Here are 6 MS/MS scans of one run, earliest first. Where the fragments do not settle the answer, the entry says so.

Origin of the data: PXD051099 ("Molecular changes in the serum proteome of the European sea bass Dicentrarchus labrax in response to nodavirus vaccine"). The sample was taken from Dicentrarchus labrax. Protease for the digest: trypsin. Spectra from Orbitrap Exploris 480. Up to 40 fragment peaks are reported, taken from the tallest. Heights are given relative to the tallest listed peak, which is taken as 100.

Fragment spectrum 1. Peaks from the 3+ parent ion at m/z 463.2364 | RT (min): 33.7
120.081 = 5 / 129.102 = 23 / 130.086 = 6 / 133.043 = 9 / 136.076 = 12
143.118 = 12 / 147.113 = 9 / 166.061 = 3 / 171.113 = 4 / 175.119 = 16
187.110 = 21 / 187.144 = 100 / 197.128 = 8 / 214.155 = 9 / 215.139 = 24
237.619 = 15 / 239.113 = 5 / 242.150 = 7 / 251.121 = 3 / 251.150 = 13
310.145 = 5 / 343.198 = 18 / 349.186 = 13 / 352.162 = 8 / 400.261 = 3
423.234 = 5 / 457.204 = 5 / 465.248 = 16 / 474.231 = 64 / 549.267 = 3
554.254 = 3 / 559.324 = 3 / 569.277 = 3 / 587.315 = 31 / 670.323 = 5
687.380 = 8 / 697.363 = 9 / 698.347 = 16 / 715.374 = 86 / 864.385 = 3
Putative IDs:
- NLSEDIQISPDR isolated at M+1, probability 80%
Fragment assignments:
175.119,y1
214.155,int(IQ-CO)
237.619,y4 2+
242.150,int(IQ)
349.186,y6-H2O 2+
457.204,y4-NH3
474.231,y4
587.315,y5
697.363,y6-H2O
698.347,y6-NH3
715.374,y6

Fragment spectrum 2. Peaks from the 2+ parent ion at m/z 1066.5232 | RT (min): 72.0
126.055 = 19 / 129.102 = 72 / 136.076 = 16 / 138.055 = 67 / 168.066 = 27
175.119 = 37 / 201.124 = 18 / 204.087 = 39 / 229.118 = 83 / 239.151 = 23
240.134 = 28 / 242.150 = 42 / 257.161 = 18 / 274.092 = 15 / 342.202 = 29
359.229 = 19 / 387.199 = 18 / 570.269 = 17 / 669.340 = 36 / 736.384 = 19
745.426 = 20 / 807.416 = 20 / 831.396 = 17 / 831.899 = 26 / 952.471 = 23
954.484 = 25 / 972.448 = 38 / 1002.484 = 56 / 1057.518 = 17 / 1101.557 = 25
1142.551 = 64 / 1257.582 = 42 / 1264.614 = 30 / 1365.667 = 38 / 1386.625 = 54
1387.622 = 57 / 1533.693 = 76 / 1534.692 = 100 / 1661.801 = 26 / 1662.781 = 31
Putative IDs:
- VELQKFEDGLSTDVYTMR isolated at M+1, probability 99%
Bonds covered: 11 of 17
Fragment assignments:
136.076,immonium Y
175.119,y1
201.124,a2
229.118,b2
242.150,int(LQ)
257.161,int(QK)
342.202,b3
570.269,y4
669.340,y5
745.426,b6
831.396,y14 2+
831.899,y14 2+ isotope
972.448,y8
1057.518,parent-NH3 2+
1142.551,y10
1257.582,y11
1386.625,y12
1387.622,y12 isotope
1533.693,y13
1534.692,y13 isotope
1661.801,y14

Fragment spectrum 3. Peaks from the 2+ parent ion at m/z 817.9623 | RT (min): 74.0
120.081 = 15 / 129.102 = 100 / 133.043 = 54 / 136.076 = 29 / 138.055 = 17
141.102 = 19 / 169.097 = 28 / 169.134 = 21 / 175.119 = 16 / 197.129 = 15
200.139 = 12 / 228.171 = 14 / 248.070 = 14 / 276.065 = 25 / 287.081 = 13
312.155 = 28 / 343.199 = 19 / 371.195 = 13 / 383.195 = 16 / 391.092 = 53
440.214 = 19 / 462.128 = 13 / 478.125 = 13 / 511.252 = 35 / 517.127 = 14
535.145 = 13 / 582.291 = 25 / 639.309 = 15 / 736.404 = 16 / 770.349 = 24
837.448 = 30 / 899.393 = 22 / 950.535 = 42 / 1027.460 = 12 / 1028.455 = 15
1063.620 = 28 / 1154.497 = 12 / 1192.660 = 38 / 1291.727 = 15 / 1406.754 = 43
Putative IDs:
- VKDVEILTGLDLYR isolated at M+1, probability 99%
Bonds covered: 8 of 13
Fragment assignments:
136.076,immonium Y
175.119,y1
228.171,b2
343.199,b3
736.404,y6
837.448,y7
950.535,y8
1063.620,y9
1192.660,y10
1291.727,y11
1406.754,y12

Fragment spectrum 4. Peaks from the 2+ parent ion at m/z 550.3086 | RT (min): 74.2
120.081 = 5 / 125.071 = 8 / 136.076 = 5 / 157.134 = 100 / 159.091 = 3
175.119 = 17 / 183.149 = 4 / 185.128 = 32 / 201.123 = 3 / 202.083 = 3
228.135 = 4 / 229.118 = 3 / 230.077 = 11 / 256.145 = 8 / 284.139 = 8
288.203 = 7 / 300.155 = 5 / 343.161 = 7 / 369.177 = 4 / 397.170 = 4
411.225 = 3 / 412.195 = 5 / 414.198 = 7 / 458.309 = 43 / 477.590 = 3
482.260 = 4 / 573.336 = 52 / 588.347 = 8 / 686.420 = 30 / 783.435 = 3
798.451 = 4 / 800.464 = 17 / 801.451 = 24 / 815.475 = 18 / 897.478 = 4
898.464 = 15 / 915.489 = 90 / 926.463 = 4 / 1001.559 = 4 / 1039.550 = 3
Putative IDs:
- ALN[Deamidated]NLDGLLR, probability 98%
Bonds covered: 7 of 9
Fragment assignments:
157.134,a2
175.119,y1
185.128,b2
201.123,int(LN[Deamidated]-CO)
202.083,int(N[Deamidated]N-CO)
228.135,int(NL)
229.118,int(LN[Deamidated])
230.077,int(N[Deamidated]N)
288.203,y2
300.155,b3
343.161,int(LN[Deamidated]N)
397.170,b4-NH3
414.198,b4
458.309,y4
573.336,y5
686.420,y6
783.435,y7-NH3
800.464,y7
897.478,y8-H2O
898.464,y8-NH3
915.489,y8

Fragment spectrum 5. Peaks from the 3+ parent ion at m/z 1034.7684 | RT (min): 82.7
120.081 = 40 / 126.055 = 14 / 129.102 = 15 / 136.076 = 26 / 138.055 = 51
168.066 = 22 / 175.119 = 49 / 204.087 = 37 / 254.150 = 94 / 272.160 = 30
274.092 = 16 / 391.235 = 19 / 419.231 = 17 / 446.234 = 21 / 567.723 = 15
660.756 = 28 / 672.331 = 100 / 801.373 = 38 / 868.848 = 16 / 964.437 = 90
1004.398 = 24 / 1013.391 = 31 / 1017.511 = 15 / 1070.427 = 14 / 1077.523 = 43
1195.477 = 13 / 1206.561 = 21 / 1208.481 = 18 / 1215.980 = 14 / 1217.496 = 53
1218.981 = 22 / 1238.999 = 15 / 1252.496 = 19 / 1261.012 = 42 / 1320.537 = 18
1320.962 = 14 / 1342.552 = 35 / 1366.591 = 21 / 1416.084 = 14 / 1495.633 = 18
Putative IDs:
- ASLFYSPTNDADTSVEC[Carbamidomethyl]EIYEPEAAER with a potassium ion in place of a proton (+37.956 Da) (unlocalised), probability 90%
Fragment assignments:
120.081,immonium F
136.076,immonium Y
175.119,y1
254.150,b3-H2O
272.160,b3
391.235,a4
419.231,b4
446.234,y4
672.331,y6
801.373,y7
964.437,y8
1077.523,y9
1206.561,y10
1208.481,y21-H2O 2+
1217.496,y21 2+
1252.496,y22-NH3 2+
1261.012,y22 2+
1342.552,y23 2+
1366.591,y11
1416.084,y24 2+
1495.633,y12

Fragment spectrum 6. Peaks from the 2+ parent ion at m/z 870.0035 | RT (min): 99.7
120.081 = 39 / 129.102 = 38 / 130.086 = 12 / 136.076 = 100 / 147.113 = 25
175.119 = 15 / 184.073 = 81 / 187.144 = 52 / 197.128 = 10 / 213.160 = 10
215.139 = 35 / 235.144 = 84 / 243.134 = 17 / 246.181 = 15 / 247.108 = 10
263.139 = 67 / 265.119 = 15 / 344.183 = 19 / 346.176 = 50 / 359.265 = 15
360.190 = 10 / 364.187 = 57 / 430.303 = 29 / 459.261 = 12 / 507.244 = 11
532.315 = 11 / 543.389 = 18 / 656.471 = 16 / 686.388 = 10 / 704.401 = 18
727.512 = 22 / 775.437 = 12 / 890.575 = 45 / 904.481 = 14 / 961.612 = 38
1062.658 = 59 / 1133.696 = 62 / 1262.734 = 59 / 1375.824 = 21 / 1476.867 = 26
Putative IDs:
- VYTLEATAYALLALVK, probability 99%
Bonds covered: 14 of 15; Peptide ends: one end was not made by the enzyme
Fragment assignments:
129.102,y1-H2O
130.086,y1-NH3
136.076,immonium Y
147.113,y1
187.144,int(TL-CO)
197.128,int(TL-H2O)
213.160,int(LV)
215.139,int(TL)
235.144,a2
243.134,int(LE)
246.181,y2
247.108,int(YT-H2O)
263.139,b2
265.119,int(YT)
344.183,int(TLE)
346.176,b3-H2O
359.265,y3
364.187,b3
430.303,y4
459.261,b4-H2O
507.244,int(YTLE)
543.389,y5
656.471,y6
727.512,y7
890.575,y8
961.612,y9
1062.658,y10
1133.696,y11
1262.734,y12
1375.824,y13
1476.867,y14